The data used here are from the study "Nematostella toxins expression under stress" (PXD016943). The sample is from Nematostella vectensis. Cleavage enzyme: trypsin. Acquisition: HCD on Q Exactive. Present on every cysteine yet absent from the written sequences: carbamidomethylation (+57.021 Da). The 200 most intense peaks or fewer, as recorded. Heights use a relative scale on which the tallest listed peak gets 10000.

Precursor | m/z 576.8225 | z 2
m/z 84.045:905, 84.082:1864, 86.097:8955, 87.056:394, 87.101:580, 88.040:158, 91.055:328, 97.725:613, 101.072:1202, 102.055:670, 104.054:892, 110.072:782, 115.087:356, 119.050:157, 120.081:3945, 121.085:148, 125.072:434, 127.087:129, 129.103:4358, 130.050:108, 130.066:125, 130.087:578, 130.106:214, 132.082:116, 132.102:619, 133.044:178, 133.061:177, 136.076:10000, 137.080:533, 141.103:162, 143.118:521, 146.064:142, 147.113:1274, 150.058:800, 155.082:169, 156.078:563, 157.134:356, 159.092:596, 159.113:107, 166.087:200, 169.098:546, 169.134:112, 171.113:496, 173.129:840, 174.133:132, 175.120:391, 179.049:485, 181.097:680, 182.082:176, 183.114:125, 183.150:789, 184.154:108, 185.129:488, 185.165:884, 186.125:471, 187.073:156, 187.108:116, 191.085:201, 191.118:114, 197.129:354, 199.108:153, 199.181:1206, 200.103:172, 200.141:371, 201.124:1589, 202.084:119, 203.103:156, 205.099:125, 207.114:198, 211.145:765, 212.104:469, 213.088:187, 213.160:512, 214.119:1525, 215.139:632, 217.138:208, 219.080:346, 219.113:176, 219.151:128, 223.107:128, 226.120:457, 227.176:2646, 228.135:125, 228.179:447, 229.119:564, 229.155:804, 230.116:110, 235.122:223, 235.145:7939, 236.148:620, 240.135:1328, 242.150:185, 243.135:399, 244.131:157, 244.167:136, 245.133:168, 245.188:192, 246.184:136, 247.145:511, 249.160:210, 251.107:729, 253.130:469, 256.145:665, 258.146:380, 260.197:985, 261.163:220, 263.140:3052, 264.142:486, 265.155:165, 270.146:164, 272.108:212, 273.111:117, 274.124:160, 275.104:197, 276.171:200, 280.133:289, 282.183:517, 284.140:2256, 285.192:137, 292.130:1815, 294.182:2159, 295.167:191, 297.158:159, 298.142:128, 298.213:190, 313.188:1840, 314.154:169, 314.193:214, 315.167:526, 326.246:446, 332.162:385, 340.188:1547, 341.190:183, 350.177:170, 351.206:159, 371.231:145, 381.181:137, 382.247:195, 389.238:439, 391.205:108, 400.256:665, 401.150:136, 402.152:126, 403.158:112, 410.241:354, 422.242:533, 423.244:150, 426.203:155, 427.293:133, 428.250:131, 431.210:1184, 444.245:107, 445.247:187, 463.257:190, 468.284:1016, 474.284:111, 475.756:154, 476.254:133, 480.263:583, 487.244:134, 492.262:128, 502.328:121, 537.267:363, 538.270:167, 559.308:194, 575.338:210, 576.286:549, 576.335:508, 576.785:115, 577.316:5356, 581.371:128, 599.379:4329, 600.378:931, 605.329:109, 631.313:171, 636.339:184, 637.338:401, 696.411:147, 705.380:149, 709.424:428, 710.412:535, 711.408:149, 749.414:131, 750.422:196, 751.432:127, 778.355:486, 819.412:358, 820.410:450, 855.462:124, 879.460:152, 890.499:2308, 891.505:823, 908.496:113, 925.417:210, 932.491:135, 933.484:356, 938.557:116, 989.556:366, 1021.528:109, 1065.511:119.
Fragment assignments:
y1 132.102
y2 260.197
y3 389.238
y4 502.328
y5 599.379
y7 890.499
b2 263.140
b3 426.203
b8 1021.528
y3-H2O 371.231
y5-H2O 581.371
y6-H2O 709.424
y6-NH3 710.412
a2 235.145
int PLE 340.188
int PLEK 468.284
E-H2O immonium 84.045
K-NH3 immonium 84.082
L/I immonium 86.097
Q immonium 101.072
E immonium 102.055
Y immonium 136.076
L/I immonium M+1 87.101
Y immonium M+1 137.080
a2 M+1 236.148
b2 M+1 264.142
int PLE M+1 341.190
y5 M+1 600.378
y7 M+1 891.505
Putative IDs:
#1 YVYQPLEKL (very strong)
Mods: none; Elemental formula: C56H85N11O15; Monoisotopic mass: 1151.6227 Da; Precursor neutral mass: 1151.630 Da; Stretches of unproven order: Y1-V2